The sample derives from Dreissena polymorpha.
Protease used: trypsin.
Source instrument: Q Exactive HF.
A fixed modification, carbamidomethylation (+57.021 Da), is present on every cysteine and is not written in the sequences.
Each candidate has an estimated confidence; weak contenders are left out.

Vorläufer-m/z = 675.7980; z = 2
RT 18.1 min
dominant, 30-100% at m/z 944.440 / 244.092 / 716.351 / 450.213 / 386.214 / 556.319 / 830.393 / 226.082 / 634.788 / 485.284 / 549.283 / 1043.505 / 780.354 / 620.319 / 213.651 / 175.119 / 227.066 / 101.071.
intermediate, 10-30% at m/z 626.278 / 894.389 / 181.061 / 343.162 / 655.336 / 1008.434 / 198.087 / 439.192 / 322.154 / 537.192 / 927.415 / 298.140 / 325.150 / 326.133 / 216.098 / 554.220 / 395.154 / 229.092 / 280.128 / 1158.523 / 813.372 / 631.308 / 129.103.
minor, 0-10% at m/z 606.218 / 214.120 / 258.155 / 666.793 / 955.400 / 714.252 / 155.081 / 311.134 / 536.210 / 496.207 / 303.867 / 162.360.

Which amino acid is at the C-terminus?
R = arginine.

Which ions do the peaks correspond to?
- y1 +R, 175.119
- y2 +M(+15.99), 322.154
- y3 +Q, 450.213
- y4 +V, 549.283
- y5 +A, 620.319
- y6 +C, 780.354
- y7 +N, 894.389
- y8 +N, 1008.434
- b2 +QD, 244.092
- b3 +V, 343.162
- y2-CH4SO, 258.155
- y3-CH4SO, 386.214
- y4-CH4SO, 485.284
- y5-CH4SO, 556.319
- y6-CH4SO, 716.351
- y7-CH4SO, 830.393
- y8-CH4SO, 944.440
- y8-NH3++, 496.207
- y9-CH4SO, 1043.505
- b2-H2O, 226.082
- b2-NH3, 227.066
- b3-H2O, 325.150
- b3-NH3, 326.133
- b4-H2O, 439.192
- b5-NH3, 554.220
- b6-NH3, 714.252
- a1, 101.071
- a2, 216.098
- precursor-H2O++, 666.793
- VN internal, 214.120
- NN internal, 229.092

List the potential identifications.
QDVNNCAVQM(+15.99)R
Estimated confidence: confident

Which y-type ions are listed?
y1, y2, y3, y4, y5, y6, y7 and y8.

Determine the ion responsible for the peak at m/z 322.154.
m/z 322.154 is assigned as y2, that is, the last 2 residues (MR), charge 1+.

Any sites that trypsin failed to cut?
No site was missed.